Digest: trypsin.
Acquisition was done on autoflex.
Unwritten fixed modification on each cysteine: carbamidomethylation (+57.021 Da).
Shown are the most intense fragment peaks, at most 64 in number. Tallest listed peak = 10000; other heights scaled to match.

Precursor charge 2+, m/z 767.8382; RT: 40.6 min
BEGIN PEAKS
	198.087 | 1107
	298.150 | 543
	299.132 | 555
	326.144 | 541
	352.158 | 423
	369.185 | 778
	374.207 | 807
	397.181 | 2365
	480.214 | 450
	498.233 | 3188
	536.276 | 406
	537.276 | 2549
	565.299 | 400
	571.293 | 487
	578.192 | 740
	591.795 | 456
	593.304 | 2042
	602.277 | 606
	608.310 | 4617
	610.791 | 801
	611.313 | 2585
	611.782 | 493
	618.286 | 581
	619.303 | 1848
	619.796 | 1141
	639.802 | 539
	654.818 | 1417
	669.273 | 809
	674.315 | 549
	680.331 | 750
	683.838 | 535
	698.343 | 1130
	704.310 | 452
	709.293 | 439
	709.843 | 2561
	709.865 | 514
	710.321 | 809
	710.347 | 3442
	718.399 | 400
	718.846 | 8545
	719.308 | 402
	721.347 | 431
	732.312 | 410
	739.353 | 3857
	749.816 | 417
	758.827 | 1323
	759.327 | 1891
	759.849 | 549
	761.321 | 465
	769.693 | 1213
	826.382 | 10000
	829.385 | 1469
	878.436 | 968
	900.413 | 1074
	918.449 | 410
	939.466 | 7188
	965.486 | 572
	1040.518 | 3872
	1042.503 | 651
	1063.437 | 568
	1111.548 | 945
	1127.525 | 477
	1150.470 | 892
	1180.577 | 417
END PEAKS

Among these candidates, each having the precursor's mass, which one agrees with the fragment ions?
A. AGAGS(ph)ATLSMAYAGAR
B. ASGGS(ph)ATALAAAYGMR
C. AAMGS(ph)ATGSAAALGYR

A. Matching the b and y ions to the spectrum gives 9 for A, 2 for B and 1 for C.

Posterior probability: 99%
Peak identities: y8 (826.38), precursor-H3PO4++ (718.85), y9 (939.47), y6 (608.31), y10 (1040.52), y7 (739.35), b7-H3PO4 (498.23), b8-H3PO4 (611.31), y5 (537.28), b6-H3PO4 (397.18), precursor-NH3++ (759.33), y13-H3PO4++ (619.30), b10-H3PO4 (829.39), y14-H3PO4++ (654.82), precursor-H2O++ (758.83), b9-H3PO4 (698.34), b11-H3PO4 (900.41), y11 (1111.55), y4 (374.21), b7-H2O (578.19), b5-H3PO4 (326.14), b8 (709.29), y12-H3PO4 (1180.58), y15++ (732.31)